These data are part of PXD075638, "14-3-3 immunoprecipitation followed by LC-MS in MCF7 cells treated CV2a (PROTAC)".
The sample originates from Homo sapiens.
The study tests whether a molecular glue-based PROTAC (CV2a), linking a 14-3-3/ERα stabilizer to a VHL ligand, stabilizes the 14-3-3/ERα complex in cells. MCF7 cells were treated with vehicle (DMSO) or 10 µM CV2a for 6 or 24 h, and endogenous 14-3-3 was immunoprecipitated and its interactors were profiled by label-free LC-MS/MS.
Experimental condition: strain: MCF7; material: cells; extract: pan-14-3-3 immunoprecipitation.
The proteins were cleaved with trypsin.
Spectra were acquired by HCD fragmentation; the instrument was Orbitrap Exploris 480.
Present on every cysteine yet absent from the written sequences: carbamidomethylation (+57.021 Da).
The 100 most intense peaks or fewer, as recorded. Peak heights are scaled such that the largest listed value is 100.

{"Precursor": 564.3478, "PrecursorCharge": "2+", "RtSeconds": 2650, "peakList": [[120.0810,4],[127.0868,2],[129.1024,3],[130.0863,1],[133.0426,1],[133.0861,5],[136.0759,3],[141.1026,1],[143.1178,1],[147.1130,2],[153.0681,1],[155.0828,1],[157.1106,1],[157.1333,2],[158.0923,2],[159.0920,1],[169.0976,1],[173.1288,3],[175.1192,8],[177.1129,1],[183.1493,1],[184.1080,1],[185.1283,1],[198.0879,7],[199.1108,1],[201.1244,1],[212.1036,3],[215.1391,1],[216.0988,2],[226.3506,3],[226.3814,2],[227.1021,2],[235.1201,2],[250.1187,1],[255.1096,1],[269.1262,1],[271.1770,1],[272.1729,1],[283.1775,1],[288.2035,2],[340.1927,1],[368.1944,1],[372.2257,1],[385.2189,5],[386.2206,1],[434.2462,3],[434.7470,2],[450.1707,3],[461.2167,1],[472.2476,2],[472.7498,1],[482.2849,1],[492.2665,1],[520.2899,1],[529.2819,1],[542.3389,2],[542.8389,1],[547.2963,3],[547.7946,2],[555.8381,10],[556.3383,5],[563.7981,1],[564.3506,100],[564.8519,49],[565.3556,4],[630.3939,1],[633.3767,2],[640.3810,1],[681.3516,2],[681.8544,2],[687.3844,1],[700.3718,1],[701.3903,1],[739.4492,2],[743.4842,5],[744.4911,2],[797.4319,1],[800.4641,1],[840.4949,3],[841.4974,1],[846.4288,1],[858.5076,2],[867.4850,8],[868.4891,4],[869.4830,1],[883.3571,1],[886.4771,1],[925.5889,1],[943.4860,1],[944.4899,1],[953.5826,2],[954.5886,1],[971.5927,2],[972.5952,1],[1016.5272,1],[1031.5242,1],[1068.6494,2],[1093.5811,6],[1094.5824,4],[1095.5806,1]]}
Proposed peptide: RLDLAAVTLR
Confidence in the match: confident
Modifications: none; Elemental formula: C49H90N16O14; Precursor mass error: -1.1 ppm; Matched intensity: 62%; Backbone bonds with an ion: 8 of 9; Protein match: Endosomal transmembrane epsin interactor 1 (ENTREP1, Q15884); Species: Homo sapiens; Residues the ladder does not order: none
Ions assigned: y1-H2O 157.1106 | y1-NH3 158.0923 | y1 175.1192 | y2-NH3 271.1770 | y2 288.2035 | b3-NH3 368.1944 | y3-NH3 372.2257 | b3 385.2189 | b3 M+1 386.2206 | y5-NH3 542.3389 | precursor-NH3²⁺ 555.8381 | precursor-NH3²⁺ M+1 556.3383 | precursor²⁺ 564.3506 | precursor²⁺ M+1 564.8519 | precursor²⁺ M+2 565.3556 | y6 630.3939 | b6 640.3810 | b7 739.4492 | y7 743.4842 | y7 M+1 744.4911 | b8 840.4949 | b8 M+1 841.4974 | y8 858.5076 | a9 925.5889 | b9 953.5826 | b9 M+1 954.5886 | y9 971.5927 | y9 M+1 972.5952